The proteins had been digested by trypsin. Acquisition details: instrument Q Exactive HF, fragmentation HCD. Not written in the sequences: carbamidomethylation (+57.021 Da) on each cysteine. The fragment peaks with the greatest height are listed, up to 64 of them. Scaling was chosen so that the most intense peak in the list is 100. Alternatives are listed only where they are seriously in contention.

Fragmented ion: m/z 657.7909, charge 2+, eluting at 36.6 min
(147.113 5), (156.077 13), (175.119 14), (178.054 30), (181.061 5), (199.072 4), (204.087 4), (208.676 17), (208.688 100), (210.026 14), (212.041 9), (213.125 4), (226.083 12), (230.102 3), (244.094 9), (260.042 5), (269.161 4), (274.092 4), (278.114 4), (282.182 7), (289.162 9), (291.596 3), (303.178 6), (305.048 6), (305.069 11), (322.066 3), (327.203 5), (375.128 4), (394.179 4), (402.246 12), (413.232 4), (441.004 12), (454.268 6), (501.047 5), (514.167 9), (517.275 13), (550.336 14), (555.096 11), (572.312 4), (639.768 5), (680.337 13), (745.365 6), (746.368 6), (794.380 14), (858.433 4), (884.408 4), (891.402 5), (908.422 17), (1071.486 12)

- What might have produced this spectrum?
  - ENYNNYDLNR, probability 0.99

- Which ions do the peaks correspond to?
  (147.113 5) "none", (156.077 13) "none", (175.119 14) "y1", (178.054 30) "none", (181.061 5) "none", (199.072 4) "none", (204.087 4) "none", (208.676 17) "none", (208.688 100) "none", (210.026 14) "none", (212.041 9) "none", (213.125 4) "none", (226.083 12) "b2-H2O", (230.102 3) "none", (244.094 9) "b2", (260.042 5) "none", (269.161 4) "none", (274.092 4) "none", (278.114 4) "none", (282.182 7) "none", (289.162 9) "y2", (291.596 3) "none", (303.178 6) "none", (305.048 6) "none", (305.069 11) "none", (322.066 3) "none", (327.203 5) "none", (375.128 4) "none", (394.179 4) "none", (402.246 12) "y3", (413.232 4) "none", (441.004 12) "none", (454.268 6) "none", (501.047 5) "none", (514.167 9) "none", (517.275 13) "y4", (550.336 14) "none", (555.096 11) "none", (572.312 4) "none", (639.768 5) "none", (680.337 13) "y5", (745.365 6) "none", (746.368 6) "none", (794.380 14) "y6", (858.433 4) "none", (884.408 4) "none", (891.402 5) "y7-NH3", (908.422 17) "y7", (1071.486 12) "y8"

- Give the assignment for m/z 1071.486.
  m/z 1071.486 represents y8, namely the last 8 residues (YNNYDLNR), charge 1+.

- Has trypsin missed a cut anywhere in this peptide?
  Count: 0.

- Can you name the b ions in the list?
  b2.